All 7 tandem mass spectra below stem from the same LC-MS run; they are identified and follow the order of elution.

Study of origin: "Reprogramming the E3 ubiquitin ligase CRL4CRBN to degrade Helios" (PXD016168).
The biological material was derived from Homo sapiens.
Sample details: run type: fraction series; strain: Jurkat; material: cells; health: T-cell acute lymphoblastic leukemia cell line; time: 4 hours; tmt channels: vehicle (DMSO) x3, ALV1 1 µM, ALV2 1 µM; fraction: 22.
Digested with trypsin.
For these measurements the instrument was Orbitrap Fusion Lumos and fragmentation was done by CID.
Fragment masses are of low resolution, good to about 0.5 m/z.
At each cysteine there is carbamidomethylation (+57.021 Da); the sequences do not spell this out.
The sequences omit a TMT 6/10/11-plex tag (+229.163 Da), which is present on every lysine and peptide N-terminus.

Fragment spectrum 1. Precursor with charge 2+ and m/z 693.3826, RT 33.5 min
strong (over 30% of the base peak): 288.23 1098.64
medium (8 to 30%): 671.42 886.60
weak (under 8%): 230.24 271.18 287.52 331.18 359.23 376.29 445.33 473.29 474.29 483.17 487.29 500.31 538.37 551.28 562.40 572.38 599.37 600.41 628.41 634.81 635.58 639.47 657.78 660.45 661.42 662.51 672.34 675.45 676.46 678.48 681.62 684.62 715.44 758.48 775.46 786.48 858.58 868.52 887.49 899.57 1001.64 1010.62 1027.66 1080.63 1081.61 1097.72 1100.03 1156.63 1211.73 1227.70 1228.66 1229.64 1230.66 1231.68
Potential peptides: {"EQLASQPDLR": 0.99}
Modified residues: only the fixed ones
Molecular formula: C56[13C]4H101N16[15N]O20
Error: -0.5 ppm
Protein match: E3 ubiquitin-protein ligase RNF6 (RNF6, Q9Y252)
Assigned peaks: 288.23: y2 +LR | 500.31: y4 +PD | 715.44: y6 +SQ | 786.48: y7 +A | 899.57: y8 +L | 1027.66: y9 +Q | 359.23: b1 +E | 487.29: b2 +Q | 600.41: b3 +L | 671.42: b4 +A | 758.48: b5 +S | 886.60: b6 +Q | 1098.64: b8 +PD | 1211.73: b9 +L | 271.18: y2-NH3 | 868.52: b6-H2O | 1081.61: b8-NH3 | 572.38: a3 | 684.62: p-H2O(2+) | 672.34: b4 13C | 887.49: b6 13C

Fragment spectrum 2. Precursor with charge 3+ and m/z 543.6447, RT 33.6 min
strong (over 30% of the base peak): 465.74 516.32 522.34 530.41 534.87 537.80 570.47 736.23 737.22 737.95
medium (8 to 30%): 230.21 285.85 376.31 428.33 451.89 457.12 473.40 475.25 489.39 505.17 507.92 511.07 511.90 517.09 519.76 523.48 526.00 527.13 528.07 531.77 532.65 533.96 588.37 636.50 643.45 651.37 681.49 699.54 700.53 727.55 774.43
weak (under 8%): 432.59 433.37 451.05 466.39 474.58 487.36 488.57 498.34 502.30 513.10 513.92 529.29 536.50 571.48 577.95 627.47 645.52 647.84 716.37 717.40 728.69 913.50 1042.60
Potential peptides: {"NMLGEREPPK": 0.99}
Modified residues: only the fixed ones
Molecular formula: C65[13C]8H123N17[15N]2O20S
Error: +0.1 ppm
Protein match: Zinc finger CCHC-type and RNA-binding motif-containing protein 1 (ZCRB1, Q8TBF4)
Assigned peaks: 376.31: y1 +K | 473.40: y2 +P | 570.47: y3 +P | 699.54: y4 +E | 428.33: y5(2+) +R | 577.95: y8(2+) +LGE | 643.45: y9(2+) +M | 475.25: b2 +NM | 588.37: b3 +L | 645.52: b4 +G | 774.43: b5 +E | 465.74: b6(2+) +R | 530.41: b7(2+) +E | 681.49: y4-H2O | 913.50: b6-NH3 | 1042.60: b7-NH3 | 285.85: y3(2+) or y5(3+) | 537.80: p-H2O(3+) | 474.58: y2 13C | 571.48: y3 13C

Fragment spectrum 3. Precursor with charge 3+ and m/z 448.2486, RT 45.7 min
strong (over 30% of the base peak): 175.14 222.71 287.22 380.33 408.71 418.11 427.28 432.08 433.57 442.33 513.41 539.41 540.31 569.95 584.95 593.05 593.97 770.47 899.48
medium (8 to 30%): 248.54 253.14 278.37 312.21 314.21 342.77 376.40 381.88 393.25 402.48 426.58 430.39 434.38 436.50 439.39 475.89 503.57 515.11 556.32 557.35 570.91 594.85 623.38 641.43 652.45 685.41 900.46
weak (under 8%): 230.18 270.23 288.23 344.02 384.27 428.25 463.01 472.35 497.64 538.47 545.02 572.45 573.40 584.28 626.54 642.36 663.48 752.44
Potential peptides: {"YFTEELRR": 0.99}
Modified residues: only the fixed ones
Molecular formula: C58[13C]4H96N15[15N]O17
Error: -0.3 ppm
Protein match: Cell division cycle-associated 7-like protein (CDCA7L, Q96GN5)
Assigned peaks: 175.14: y1 +R | 222.71: y3(2+) +LR | 573.40: y4 +E | 287.22: y4(2+) | 402.48: y6(2+) +TE | 475.89: y7(2+) +F | 393.25: b1 +Y | 641.43: b3 +FT | 770.47: b4 +E | 899.48: b5 +E | 584.95: b7(2+) +LR | 314.21: y2-NH3 | 556.32: y4-NH3 | 278.37: y4-H2O(2+) | 685.41: y5-NH3 | 342.77: y5-H2O(2+) | 623.38: b3-H2O | 752.44: b4-H2O | 442.33: p-H2O(3+) | 557.35: y4-NH3 13C | 642.36: b3 13C | 900.46: b5 13C

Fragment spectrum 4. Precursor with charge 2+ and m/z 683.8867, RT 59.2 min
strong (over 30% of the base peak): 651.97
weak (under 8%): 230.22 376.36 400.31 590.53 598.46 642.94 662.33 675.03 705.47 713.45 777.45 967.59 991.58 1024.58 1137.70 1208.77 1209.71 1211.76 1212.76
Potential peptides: {"LGM(ox)DDLTK": 0.90}
Modified residues: oxidation on M3
Molecular formula: C53[13C]8H105N11[15N]2O19S
Error: +0.7 ppm
Protein match: Sister chromatid cohesion protein PDS5 homolog B (PDS5B, Q9NTI5)
Assigned peaks: 376.36: y1 +K | 590.53: y3 +LT | 705.47: y4 +D | 400.31: b2 +LG | 662.33: b4 +M(ox)D | 777.45: b5 +D | 991.58: b7 +LT | 675.03: p-H2O(2+)

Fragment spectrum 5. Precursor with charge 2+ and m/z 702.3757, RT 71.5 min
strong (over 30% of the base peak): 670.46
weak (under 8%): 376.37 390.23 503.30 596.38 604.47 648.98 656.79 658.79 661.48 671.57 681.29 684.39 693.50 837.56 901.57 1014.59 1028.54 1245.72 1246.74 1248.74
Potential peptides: {"CISAM(ox)GYK": 0.90}
Modified residues: oxidation on M5
Molecular formula: C55[13C]8H104N12[15N]2O17S2
Error: +1.0 ppm
Protein match: Leupaxin (LPXN, O60711)
Assigned peaks: 376.37: y1 +K | 596.38: y3 +GY | 390.23: b1 +C | 503.30: b2 +I | 1028.54: b7 | 693.50: p-H2O(2+)

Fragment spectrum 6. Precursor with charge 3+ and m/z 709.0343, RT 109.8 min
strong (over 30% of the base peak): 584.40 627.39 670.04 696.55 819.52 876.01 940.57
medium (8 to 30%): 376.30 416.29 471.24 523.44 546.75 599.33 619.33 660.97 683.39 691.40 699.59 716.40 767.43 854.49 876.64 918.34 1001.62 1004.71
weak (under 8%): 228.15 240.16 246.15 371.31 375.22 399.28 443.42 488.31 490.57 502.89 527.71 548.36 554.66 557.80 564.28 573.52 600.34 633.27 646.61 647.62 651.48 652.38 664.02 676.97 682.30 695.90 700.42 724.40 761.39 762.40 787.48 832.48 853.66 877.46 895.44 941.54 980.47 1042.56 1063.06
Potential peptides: {"KEDYNETAPMLEQV": 0.99}
Modified residues: only the fixed ones
Molecular formula: C87[13C]8H151N19[15N]2O31S
Error: -0.2 ppm
Protein match: Isoform 2 of PHD finger protein 20-like protein 1 (PHF20L1, A8MW92-2)
Assigned peaks: 246.15: y2 +QV | 375.22: y3 +E | 488.31: y4 +L | 619.33: y5 +M | 787.48: y7 +AP | 416.29: b3(2+) +KED | 670.04: b7(2+) | 819.52: b10(2+) +APM | 876.01: b11(2+) +L | 940.57: b12(2+) +E | 1004.71: b13(2+) +Q | 228.15: y2-H2O | 471.24: y4-NH3 | 660.97: b7-H2O(2+) | 716.40: y6 or b2

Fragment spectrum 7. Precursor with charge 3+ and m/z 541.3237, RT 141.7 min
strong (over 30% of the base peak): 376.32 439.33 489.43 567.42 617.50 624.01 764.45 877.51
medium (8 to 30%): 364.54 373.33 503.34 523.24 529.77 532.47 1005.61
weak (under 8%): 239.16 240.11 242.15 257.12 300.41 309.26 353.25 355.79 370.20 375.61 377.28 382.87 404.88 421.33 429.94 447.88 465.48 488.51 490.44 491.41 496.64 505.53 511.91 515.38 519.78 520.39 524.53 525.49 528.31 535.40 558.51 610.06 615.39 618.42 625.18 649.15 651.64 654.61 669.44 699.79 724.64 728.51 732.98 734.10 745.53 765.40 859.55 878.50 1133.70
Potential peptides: {"LEYEIQQLK": 0.99}
Modified residues: only the fixed ones
Molecular formula: C69[13C]8H126N14[15N]2O21
Error: +0.0 ppm
Protein match: Kinesin-like protein KIF16B (KIF16B, Q96L93)
Assigned peaks: 376.32: y1 +K | 489.43: y2 +L | 617.50: y3 +Q | 745.53: y4 +Q | 373.33: y4(2+) | 429.94: y5(2+) +I | 764.45: b4 | 382.87: b4(2+) | 877.51: b5 +I | 439.33: b5(2+) | 1005.61: b6 +Q | 503.34: b6(2+) | 1133.70: b7 +Q | 567.42: b7(2+) | 624.01: b8(2+) +L | 728.51: y4-NH3 | 859.55: b5-H2O | 364.54: y4-H2O(2+) or y4-NH3(2+) | 377.28: y1 13C | 490.44: y2 13C | 618.42: y3 13C | 765.40: b4 13C | 878.50: b5 13C